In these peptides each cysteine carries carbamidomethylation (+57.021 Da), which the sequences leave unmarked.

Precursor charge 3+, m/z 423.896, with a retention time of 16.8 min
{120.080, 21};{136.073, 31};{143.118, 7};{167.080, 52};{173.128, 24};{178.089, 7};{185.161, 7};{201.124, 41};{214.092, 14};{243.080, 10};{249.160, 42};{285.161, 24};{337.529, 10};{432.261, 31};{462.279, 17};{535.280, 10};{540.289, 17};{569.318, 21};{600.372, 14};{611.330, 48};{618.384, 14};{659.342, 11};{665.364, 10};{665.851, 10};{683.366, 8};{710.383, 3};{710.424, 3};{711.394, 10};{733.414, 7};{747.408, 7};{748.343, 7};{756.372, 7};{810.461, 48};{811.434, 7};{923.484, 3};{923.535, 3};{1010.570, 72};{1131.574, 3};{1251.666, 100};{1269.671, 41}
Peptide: QMSLGLAHSIGR (prob. 90%)
PTMs: none
Molecular formula: C53H92N18O16S
Calculated mass: 1268.6659 Da
Bonds covered: 5 of 11
Matched peaks: y4 (432.261), y5 (569.318), y5++ (285.161), y8 (810.461), y9 (923.535), y9++ (462.279), y10 (1010.570), y10+++ (337.529), b2-NH3 (243.080), b7-H2O (683.366), precursor (1269.671)

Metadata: Recorded for this sample: organism: Schwanniomyces etchellsii; strain: CECT 11406; material: yeast cells. The peptides result from digestion with trypsin. Measurements were performed with TripleTOF 6600+ as the instrument.